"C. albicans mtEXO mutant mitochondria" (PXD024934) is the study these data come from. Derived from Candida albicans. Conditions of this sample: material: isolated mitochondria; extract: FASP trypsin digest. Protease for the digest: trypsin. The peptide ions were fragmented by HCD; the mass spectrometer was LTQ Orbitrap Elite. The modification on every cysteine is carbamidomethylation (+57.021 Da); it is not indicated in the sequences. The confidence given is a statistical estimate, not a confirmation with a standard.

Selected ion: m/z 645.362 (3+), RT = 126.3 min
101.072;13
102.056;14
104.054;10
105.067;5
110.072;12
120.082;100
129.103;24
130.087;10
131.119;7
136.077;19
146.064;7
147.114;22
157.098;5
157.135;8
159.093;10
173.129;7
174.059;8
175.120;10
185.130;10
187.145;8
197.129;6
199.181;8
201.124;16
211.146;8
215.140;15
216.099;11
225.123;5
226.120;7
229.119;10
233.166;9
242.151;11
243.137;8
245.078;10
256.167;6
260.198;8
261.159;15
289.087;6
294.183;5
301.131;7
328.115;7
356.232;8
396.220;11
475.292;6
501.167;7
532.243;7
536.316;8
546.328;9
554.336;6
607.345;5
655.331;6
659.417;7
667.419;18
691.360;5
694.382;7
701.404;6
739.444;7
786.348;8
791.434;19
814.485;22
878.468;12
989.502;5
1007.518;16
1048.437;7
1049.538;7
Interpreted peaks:
- Imm-F, 120.082
- y1-18, 129.103
- b7, 814.485
- y1, 147.114
- y7, 791.434
- b6, 667.419
- y9, 1007.518
- int TL, 215.140
- Imm-E, 102.056
- y8, 878.468
- y7^2, 396.220
- y1-17, 130.087
- int TL-28, 187.145
- y2, 260.198
- b3, 356.232
- y4, 536.316
- int IE, 243.137
- int LP, 211.146
- int PSAFE, 532.243
- y6, 694.382
- b2-17, 226.120
- int TLFI, 475.292
- b5, 554.336
- int TL-18, 197.129
- y5, 607.345
- y9-18, 989.502
- int IE-18, 225.123
Candidates, best first:
- NKLPTLFIESPSAFEIK, probability 0.99
Explained intensity: 55% | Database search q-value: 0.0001 | Organism: Candida albicans